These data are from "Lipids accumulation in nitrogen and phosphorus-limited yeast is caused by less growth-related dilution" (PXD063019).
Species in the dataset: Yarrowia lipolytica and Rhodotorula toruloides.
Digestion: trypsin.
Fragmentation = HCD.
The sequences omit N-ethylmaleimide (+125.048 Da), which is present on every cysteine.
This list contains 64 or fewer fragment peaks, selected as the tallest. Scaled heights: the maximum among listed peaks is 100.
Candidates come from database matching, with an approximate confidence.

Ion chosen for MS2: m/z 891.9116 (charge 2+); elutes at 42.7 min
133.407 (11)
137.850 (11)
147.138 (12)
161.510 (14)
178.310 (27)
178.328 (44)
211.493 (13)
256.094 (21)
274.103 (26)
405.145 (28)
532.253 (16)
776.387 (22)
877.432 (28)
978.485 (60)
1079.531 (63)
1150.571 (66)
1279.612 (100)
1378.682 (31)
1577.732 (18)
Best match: DTGMVEATTTGDASATVR (90%)
Modified residues: none; Elemental formula: C70H119N21O31S; Monoisotopic mass: 1781.8102 Da; Precursor mass error: -0.8 ppm; Cleavages seen: 8 of 17; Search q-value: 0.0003; Protein: DNA-directed RNA polymerase subunit beta (FGENESH: predicted gene_5.606, A0A0K3CF98); Location: 733-750; Order not shown by the fragments: D1-G3, G11-R18
Annotation: b(3)-H2O+ = 256.09; b(3)+ = 274.10; b(4)+ = 405.15; y(8)+ = 776.39; y(9)+ = 877.43; y(10)+ = 978.49; y(11)+ = 1079.53; y(12)+ = 1150.57; y(13)+ = 1279.61; y(14)+ = 1378.68